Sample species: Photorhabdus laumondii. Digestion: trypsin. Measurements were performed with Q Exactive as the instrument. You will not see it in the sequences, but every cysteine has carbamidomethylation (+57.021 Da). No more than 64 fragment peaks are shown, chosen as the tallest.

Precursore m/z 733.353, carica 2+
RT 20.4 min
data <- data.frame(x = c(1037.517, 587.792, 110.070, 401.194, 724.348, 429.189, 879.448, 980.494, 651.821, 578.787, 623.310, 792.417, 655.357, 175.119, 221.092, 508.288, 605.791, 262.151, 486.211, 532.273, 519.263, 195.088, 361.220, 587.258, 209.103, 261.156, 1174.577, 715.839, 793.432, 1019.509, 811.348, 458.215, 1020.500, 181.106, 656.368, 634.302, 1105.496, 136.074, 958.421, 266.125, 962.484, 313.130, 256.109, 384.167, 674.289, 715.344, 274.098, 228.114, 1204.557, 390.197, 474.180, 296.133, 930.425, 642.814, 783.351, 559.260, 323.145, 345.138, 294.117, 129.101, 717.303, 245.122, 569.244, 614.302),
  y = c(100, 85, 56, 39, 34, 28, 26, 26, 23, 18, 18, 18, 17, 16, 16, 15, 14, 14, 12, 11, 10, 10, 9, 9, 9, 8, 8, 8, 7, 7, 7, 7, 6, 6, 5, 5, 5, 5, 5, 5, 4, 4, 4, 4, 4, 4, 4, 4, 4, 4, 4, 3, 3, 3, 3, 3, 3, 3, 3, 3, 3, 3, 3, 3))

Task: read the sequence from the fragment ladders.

The neutral mass of the precursor (m/z 733.353, 2+) is 1464.691 Da.

The y series is read from the C-terminus and starts from water plus a proton (19.018):
y1 175.119: +156.101 = R
y2 262.151: +87.032 = S
y3 361.220: +99.069 = V
y4 508.288: +147.068 = F
y5 655.357: +147.069 = F
y6 792.417: +137.060 = H
y7 879.448: +87.031 = S
y8 980.494: +101.046 = T
y9 1037.517: +57.023 = G
y10 1174.577: +137.060 = H
Gap between the last y ion and the whole peptide (MH+): 291.12 = a gap that could be Q + Y

b ions read from the N-terminal end; the starting point is a proton (1.007):
b2 221.092: +220.085 = a gap that could be G + Y
b4 429.189: +208.097 = a gap that could be A + H
b5 486.211: +57.022 = G
b6 587.258: +101.047 = T
b7 674.289: +87.031 = S
b8 811.348: +137.059 = H
b9 958.421: +147.073 = F
b10 1105.496: +147.075 = F
b11 1204.557: +99.061 = V
From the last b ion to the whole peptide (MH+, less water): 243.13 = a gap that could be D + K, or R + S

Joining the ladders at b 221.092 and y 1174.577: 71.04 = A

Combined: <220.085>AHGTSHFFVSR. These steps give only the mass of each gap.

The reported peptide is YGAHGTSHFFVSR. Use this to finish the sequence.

220.085: YG, 220.085 by calculation
Its calculated mass is 1464.690 Da, and the precursor gives 1464.691.

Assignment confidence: 99%
Fragment ions: 1037.517 (y9) | 587.792 (y10^2) | 110.070 (H immonium) | 401.194 (a4) | 724.348 (prec-H2O^2) | 429.189 (b4) | 879.448 (y7) | 980.494 (y8) | 651.821 (y12^2) | 578.787 (y10-H2O^2) | 623.310 (y11^2) | 792.417 (y6) | 655.357 (y5) | 175.119 (y1) | 221.092 (b2) | 508.288 (y4) | 262.151 (y2) | 486.211 (b5) | 519.263 (y9^2) | 195.088 (int(HG)) | 361.220 (y3) | 587.258 (b6) | 209.103 (int(AH)) | 1174.577 (y10) | 793.432 (y6 isotope) | 1019.509 (y9-H2O) | 811.348 (b8) | 458.215 (a5) | 1020.500 (y9-NH3) | 181.106 (int(AH-CO)) | 656.368 (y5 isotope) | 1105.496 (b10) | 136.074 (Y immonium) | 958.421 (b9) | 266.125 (int(GAH)) | 962.484 (y8-H2O) | 674.289 (b7) | 1204.557 (b11) | 296.133 (int(HGT)) | 930.425 (a9) | 642.814 (y12-H2O^2) | 783.351 (a8) | 559.260 (a6) | 323.145 (int(GAHG)) | 245.122 (y2-NH3) | 569.244 (b6-H2O) | 614.302 (y11-H2O^2)